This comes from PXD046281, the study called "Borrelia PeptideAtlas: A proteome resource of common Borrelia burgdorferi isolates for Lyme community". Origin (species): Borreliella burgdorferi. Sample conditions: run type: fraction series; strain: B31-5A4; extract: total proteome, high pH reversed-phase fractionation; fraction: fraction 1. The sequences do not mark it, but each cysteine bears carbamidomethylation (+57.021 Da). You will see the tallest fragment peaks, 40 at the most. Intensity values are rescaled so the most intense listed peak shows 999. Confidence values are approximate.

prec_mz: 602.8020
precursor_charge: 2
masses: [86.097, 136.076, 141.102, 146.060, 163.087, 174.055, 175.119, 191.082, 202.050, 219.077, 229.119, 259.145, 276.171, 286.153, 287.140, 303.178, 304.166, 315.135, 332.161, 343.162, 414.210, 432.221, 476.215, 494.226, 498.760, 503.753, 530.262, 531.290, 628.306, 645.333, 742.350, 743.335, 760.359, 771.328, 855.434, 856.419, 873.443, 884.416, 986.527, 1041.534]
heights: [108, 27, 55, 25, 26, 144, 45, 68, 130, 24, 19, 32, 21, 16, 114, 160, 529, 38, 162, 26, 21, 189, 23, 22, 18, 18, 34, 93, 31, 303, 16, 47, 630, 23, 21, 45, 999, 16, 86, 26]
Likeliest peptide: unassigned